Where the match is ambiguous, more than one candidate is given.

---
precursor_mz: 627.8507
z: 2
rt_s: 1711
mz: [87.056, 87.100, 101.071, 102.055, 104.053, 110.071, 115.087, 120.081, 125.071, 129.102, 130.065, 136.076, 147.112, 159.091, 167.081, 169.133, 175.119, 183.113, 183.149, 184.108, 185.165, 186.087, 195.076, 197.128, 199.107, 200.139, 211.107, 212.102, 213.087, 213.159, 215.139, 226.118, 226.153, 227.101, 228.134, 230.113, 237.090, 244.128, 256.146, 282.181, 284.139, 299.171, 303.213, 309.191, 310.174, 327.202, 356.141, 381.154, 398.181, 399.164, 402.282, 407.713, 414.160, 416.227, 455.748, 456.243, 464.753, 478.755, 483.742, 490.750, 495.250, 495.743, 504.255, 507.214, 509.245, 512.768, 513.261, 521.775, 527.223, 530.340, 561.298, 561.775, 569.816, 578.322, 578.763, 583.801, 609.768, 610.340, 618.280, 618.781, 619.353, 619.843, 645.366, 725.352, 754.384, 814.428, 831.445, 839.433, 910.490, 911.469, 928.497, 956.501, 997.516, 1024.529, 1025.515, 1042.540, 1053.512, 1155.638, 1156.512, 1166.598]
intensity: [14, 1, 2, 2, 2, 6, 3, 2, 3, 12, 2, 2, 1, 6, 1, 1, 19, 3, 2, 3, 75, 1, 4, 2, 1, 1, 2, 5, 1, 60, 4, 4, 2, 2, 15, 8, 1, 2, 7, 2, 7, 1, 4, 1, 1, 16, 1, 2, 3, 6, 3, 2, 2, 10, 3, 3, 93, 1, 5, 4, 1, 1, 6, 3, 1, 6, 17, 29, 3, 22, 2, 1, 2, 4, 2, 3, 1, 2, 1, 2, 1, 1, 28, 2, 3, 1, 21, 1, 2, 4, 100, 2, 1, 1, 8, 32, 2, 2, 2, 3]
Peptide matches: {"VLNPWDQVKR": 0.99}
Formula: C57H91N17O15 | Calculated monoisotopic mass: 1253.6881 Da | Matched intensity: 82% | Residues whose order the peaks leave open: none
Interpreted peaks: 87.056: immonium N; 101.071: immonium Q; 159.091: immonium W; 175.119: y1; 184.108: internal-NP-CO; 185.165: a2; 200.139: internal-LN-CO; 212.102: internal-NP; 213.159: b2; 228.134: internal-LN; 256.146: internal-PW-CO; 284.139: internal-PW; 303.213: y2; 309.191: b3-H2O; 310.174: b3-NH3; 327.202: b3; 398.181: internal-NPW; 399.164: internal-PWD; 402.282: y3; 407.713: y6-NH3++; 416.227: y6++; 455.748: y7-H2O++; 456.243: y7-NH3++; 464.753: y7++; 512.768: y8-H2O++; 513.261: y8-NH3++; 521.775: y8++; 527.223: internal-PWDQ; 530.340: y4; 578.322: y9++; 610.340: b5; 645.366: y5; 754.384: internal-PWDQVK; 831.445: y6; 910.490: y7-H2O; 911.469: y7-NH3; 928.497: y7; 1024.529: y8-H2O; 1025.515: y8-NH3; 1042.540: y8

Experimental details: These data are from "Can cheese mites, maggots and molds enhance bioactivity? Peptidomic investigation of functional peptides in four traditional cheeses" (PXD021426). Species in the dataset: Bos taurus and Ovis aries. Sample details: material: cheese; extract: water extract, Folch upper phase, C18 SPE peptides. Digested with trypsin. MS/MS acquired on Q Exactive.